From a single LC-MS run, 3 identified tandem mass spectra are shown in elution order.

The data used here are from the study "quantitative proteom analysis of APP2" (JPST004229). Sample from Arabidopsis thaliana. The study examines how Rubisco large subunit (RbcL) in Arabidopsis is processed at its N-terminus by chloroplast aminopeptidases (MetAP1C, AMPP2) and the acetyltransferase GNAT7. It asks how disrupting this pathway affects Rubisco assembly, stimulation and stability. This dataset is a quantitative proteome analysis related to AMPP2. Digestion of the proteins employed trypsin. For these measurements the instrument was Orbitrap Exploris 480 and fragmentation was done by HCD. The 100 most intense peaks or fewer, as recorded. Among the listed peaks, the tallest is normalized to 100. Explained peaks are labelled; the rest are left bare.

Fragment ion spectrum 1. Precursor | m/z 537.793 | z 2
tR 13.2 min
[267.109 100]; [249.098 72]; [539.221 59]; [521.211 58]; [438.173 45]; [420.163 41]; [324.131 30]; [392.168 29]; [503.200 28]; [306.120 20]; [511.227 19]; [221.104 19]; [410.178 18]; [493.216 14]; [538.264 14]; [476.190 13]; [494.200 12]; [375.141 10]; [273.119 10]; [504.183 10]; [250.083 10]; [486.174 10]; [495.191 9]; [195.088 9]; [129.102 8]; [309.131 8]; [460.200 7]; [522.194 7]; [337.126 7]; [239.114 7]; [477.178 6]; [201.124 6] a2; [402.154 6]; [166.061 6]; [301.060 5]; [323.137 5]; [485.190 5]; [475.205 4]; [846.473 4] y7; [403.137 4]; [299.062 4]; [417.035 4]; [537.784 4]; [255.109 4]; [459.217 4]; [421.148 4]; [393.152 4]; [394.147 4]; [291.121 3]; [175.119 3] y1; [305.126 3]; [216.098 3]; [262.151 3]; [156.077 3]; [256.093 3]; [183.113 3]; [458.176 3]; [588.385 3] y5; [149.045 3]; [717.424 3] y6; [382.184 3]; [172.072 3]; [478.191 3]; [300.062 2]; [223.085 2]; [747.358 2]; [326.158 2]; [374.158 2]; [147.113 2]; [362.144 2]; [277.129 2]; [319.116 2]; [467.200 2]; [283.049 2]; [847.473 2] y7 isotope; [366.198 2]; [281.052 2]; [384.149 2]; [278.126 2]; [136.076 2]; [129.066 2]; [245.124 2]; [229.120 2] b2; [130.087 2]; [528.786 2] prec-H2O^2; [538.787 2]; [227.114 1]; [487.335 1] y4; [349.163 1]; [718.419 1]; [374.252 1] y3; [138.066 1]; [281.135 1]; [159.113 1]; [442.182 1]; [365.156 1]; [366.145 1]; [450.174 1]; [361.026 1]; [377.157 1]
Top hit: EVEETLAKR, probability 0.90
Intensity explained: 3%; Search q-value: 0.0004

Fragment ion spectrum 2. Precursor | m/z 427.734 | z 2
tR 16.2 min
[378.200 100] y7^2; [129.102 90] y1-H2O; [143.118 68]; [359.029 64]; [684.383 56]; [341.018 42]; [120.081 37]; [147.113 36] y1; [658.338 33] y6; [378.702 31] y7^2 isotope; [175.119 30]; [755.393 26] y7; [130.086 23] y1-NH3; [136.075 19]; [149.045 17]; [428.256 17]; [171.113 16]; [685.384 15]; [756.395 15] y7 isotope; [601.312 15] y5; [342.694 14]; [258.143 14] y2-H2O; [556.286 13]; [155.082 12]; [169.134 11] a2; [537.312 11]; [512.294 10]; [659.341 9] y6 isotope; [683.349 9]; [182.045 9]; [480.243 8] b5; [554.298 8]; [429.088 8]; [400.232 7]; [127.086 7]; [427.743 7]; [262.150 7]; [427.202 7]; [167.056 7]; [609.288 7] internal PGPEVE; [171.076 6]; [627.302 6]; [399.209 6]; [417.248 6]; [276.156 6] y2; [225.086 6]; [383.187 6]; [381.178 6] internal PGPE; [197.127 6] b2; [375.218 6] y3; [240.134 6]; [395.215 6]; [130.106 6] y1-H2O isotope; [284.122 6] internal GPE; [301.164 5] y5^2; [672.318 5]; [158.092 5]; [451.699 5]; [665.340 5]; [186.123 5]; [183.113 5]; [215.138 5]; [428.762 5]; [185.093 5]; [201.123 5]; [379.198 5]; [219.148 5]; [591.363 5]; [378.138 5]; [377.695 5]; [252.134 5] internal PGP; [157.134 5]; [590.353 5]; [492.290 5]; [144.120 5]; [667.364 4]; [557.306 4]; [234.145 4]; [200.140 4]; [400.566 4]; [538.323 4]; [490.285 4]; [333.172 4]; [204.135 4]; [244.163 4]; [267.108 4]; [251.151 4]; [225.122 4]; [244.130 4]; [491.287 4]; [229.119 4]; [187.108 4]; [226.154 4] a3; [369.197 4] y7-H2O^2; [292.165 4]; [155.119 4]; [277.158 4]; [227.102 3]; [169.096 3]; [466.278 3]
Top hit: VPGPEVEK, probability 0.99
Intensity explained: 39%; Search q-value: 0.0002

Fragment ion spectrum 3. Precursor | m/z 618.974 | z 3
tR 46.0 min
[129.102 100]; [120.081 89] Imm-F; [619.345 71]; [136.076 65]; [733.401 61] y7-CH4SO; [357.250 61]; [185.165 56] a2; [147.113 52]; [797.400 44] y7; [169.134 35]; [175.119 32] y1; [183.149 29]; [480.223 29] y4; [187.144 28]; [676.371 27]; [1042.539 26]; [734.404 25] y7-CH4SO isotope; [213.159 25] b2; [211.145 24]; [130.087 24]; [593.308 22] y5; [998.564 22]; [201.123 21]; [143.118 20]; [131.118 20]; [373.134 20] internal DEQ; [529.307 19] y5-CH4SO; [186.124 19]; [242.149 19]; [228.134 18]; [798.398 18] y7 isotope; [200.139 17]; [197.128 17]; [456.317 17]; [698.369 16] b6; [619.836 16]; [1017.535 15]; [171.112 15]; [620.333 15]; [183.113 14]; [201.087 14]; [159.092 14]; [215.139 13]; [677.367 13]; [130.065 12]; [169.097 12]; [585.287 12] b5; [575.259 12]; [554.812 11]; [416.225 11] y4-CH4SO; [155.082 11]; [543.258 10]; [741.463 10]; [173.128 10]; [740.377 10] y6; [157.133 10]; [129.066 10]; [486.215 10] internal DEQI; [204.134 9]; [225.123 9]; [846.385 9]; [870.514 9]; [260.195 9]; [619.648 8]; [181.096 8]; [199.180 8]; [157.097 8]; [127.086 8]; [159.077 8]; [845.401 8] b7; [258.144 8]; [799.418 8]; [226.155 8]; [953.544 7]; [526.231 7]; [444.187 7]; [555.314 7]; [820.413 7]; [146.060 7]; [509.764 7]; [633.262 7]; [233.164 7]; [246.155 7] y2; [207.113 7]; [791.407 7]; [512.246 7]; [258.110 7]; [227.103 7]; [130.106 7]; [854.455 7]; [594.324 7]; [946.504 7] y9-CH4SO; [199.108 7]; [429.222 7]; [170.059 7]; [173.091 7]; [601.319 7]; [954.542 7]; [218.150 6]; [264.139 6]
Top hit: LVDEQIM(+15.99)NVGFISM(+15.99)AR, probability 0.99
Intensity explained: 29%; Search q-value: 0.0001